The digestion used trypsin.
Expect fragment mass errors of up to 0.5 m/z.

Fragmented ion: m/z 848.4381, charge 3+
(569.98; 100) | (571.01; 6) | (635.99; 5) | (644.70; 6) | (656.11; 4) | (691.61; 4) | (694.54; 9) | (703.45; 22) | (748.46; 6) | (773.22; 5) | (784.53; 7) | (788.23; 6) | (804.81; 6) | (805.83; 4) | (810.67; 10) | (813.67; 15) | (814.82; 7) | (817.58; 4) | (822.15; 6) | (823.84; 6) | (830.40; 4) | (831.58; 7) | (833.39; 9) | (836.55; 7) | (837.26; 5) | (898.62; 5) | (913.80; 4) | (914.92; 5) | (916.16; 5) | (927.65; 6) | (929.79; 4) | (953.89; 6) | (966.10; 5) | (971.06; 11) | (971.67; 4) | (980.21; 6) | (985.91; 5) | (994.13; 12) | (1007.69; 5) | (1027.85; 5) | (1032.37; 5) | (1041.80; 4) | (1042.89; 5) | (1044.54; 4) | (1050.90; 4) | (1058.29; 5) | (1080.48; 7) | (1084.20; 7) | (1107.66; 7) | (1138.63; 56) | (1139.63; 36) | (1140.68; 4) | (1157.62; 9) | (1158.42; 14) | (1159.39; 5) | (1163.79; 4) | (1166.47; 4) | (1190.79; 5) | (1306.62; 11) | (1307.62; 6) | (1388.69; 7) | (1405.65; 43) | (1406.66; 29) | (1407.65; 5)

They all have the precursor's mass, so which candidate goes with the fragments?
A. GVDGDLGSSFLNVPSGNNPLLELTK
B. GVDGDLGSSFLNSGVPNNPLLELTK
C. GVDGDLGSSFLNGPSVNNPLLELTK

Answer: B
Matched b and y ions per candidate: 10 for A, 14 for B and 12 for C.

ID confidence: 99%
Annotated peaks:
y10 2+	569.98
y13 2+	691.61
b15-H2O 2+	694.54
b15 2+	703.45
y14 2+	748.46
b9	788.23
y7	813.67
y7 iso1	814.82
y8	927.65
b20 2+	971.06
y19 2+	994.13
y10	1138.63
y10 iso1	1139.63
b14	1306.62
b14 iso1	1307.62
b15	1405.65
b15 iso1	1406.66